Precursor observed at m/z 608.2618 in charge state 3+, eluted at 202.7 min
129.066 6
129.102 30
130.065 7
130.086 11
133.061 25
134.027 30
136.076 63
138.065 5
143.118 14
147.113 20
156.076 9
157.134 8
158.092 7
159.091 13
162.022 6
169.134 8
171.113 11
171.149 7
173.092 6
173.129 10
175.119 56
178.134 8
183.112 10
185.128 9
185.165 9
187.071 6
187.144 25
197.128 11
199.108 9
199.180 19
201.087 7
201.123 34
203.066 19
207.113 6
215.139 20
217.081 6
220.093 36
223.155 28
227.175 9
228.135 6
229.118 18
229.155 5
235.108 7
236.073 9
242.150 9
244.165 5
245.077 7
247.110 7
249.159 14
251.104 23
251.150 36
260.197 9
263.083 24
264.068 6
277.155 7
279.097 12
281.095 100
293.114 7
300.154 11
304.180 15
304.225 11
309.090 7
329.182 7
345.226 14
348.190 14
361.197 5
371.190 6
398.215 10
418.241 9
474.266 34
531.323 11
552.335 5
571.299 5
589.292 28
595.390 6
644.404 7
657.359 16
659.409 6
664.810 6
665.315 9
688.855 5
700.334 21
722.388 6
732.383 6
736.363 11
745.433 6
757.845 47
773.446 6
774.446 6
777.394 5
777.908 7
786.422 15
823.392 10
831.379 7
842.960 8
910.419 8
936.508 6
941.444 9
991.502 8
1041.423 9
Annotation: 175.119 (y1), 345.226 (y3), 474.266 (y4), 589.292 (y5), 736.363 (y6), 823.392 (y7), 910.419 (y8), 664.810 (y11²⁺), 700.334 (y12²⁺), 757.845 (y13²⁺), 831.379 (y14²⁺), 309.090 (b2), 158.092 (y1-NH3), 134.027 (a1), 281.095 (a2), 300.154 (int EAV), 665.315 (y11²⁺ M+1)
Possible identities: {"C[Carboxymethyl]FDADRFSSFDEAVR": "near certain"}
Calculated mass: 1821.7628 Da; Precursor mass error: +0.4 ppm; Matched intensity: 29%; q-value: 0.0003; Protein match: Receptor-type tyrosine-protein phosphatase zeta (PTPRZ1, U3EA21); Location: 157-171; Species: Callithrix jacchus; Specificity: one end was not made by the enzyme

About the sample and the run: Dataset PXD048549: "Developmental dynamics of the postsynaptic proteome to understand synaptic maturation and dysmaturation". The study's record names Callithrix jacchus and Mus musculus. For digestion, trypsin was used. These are HCD spectra acquired on Q Exactive HF-X.